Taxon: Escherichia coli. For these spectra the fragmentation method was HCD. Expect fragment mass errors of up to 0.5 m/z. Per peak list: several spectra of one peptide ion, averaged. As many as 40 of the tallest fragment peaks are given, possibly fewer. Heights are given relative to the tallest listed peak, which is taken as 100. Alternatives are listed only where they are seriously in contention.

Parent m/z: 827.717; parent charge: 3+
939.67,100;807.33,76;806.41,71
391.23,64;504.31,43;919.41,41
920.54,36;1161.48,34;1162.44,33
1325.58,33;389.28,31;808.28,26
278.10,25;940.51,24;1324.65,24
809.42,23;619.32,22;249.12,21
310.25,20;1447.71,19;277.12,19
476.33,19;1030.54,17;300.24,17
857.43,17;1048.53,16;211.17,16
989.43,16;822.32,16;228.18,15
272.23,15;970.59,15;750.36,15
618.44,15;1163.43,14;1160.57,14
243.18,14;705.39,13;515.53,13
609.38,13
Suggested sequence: SNN(deam)GSSPLVLWYNQLGMN(deam)DVDR - 0.70; else SN(deam)NGSSPLVLWYNQLGMN(deam)DVDR - 0.25
Protein's organism: Escherichia coli
Peak labels for the leading candidate: y3 389.28, y4 504.31, y5 619.32, y5(2+) 310.25, y6 750.36, y7 807.33, y9 1048.53, y11 1325.58, y15(2+) 919.41, b9 857.43, b10 970.59, b18(2+) 989.43, y2-H2O 272.23, y9-H2O 1030.54, y7 isotope 808.28